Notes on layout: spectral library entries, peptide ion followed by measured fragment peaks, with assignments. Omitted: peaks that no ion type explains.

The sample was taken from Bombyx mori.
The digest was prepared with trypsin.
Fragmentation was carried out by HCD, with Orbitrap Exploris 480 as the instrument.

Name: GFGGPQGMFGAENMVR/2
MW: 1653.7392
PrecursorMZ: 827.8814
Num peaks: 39
155.082 6 internal GP
158.092 3 y_1-NH3
175.119 34 y_1
177.103 23 a_2
198.125 7 internal PQ-CO
205.098 9 b_2
212.103 4 internal GGP
226.119 40 internal PQ
262.119 7 b_3
274.188 7 y_2
283.141 20 internal GPQ
291.144 6 a_4
319.140 7 b_4
340.163 9 internal GGPQ
405.231 5 y_3
414.185 4 internal PQGM
416.189 3 b_5
519.275 16 y_4
527.228 7 b_6-NH3
544.250 4 b_6
584.247 5 b_7-NH3
611.280 4 y_11-H2O^2
648.316 12 y_5
660.299 13 y_12-NH3^2
668.812 19 y_12^2
714.303 6 b_8-H2O
715.287 4 b_8-NH3
719.350 12 y_6
776.374 69 y_7
818.878 3 precursor-H2O^2
923.443 89 y_8
1054.483 34 y_9
1094.471 4 y_10-NH3
1111.505 100 y_10
1222.536 13 y_11-NH3
1239.564 17 y_11
1336.620 16 y_12
1393.640 4 y_13
1450.663 8 y_14
Confidence in the match: secure

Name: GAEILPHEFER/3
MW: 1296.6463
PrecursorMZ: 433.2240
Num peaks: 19
158.093 8 y_1-NH3
175.119 63 y_1
258.110 7 b_3
287.138 6 y_2-NH3
304.164 5 y_2
359.170 87 y_5^2
364.162 19 internal PHE
398.691 7 y_6-H2O^2
407.697 88 y_6^2
451.231 19 y_3
464.236 8 y_7^2
562.261 5 y_4-H2O
576.299 4 y_9-H2O^2
580.274 51 y_4
640.274 3 internal PHEFE
717.333 38 y_5
797.359 6 y_6-NH3
814.387 100 y_6
927.473 13 y_7
Confidence in the match: secure

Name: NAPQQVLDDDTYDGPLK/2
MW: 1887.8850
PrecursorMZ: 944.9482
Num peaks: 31
158.093 17 a_2
186.088 9 b_2
283.140 13 b_3
354.178 76 internal PQQ
357.251 12 y_3
394.172 6 b_4-NH3
414.272 69 y_4
453.246 33 internal PQQV
522.232 6 b_5-NH3
529.299 17 y_5
539.256 9 b_5
566.329 9 internal PQQVL
621.305 6 b_6-NH3
638.329 8 b_6
681.356 7 internal PQQVLD
730.852 4 y_13-H2O^2
793.411 18 y_7
794.877 8 y_14-H2O^2
843.902 19 y_15-NH3^2
852.413 56 y_15^2
908.433 17 y_8
1023.465 25 y_9
1138.491 58 y_10
1233.573 6 y_11-H2O
1251.576 100 y_11
1350.644 54 y_12
1460.688 9 y_13-H2O
1461.677 25 y_13-NH3
1478.712 30 y_13
1589.749 8 y_14-NH3
1703.822 13 y_15
Confidence in the match: secure

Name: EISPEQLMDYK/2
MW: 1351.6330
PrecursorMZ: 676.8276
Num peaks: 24
147.113 39 y_1
215.140 100 a_2
225.124 13 b_2-H2O
243.134 20 b_2
292.167 4 y_2-H2O
310.177 47 y_2
312.155 18 b_3-H2O
355.162 31 internal PEQ
360.160 5 internal LMD
425.205 12 y_3
442.192 7 internal SPEQ
468.247 10 internal PEQL
512.246 23 y_8^2
538.253 4 b_5-H2O
555.762 4 y_9^2
556.245 17 y_4
668.319 4 precursor-NH3^2
669.327 21 y_5
714.314 14 internal PEQLMD
797.387 16 y_6
908.414 5 y_7-H2O
926.430 17 y_7
1023.485 28 y_8
1110.521 40 y_9
Confidence in the match: secure

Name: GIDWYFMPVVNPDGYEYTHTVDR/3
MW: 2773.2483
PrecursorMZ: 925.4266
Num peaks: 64
193.098 3 internal GY-CO
197.129 62 internal PV
212.104 4 internal NP
213.087 3 internal PD
214.119 7 internal VN
221.093 2 internal GY
251.123 9 internal FM-CO
270.110 3 internal PDG
274.120 23 internal DW-CO
279.117 7 internal FM
283.145 11 internal YF-CO
286.141 26 b_3
290.148 5 y_2
296.198 31 internal PVV
302.115 33 internal DW
311.139 12 internal YF
311.174 3 internal VNP
322.156 12 internal WY-CO
328.170 17 internal MPV
350.151 11 internal WY
376.170 4 internal FMP
389.217 4 y_3
410.241 28 internal PVVN
427.241 4 internal MPVV
444.225 13 a_4
465.178 17 internal DWY
472.220 9 b_4
475.239 4 internal FMPV
490.264 10 y_4
497.219 6 internal WYF
607.289 6 a_5
612.244 4 internal DWYF
620.786 5 y_10^2
622.321 4 internal PVVNPD
627.323 11 y_5
635.284 6 b_5
717.820 4 y_12-H2O^2
726.826 25 y_12^2
728.371 12 y_6
754.356 4 a_6
775.335 5 y_13-NH3^2
782.353 4 b_6
783.848 12 y_13^2
833.383 9 y_14^2
891.436 15 y_7
913.394 3 b_7
922.441 3 y_16-H2O^2
922.935 7 y_16-NH3^2
931.444 33 y_16^2
996.965 6 y_17^2
1020.478 15 y_8
1183.543 7 y_9
1240.565 36 y_10
1338.576 2 y_11-NH3
1355.593 12 y_11
1434.635 5 y_12-H2O
1435.625 5 y_12-NH3
1452.646 100 y_12
1548.685 3 y_13-H2O
1549.670 6 y_13-NH3
1566.687 43 y_13
1665.763 20 y_14
1764.834 4 y_15
1861.880 10 y_16
Confidence in the match: secure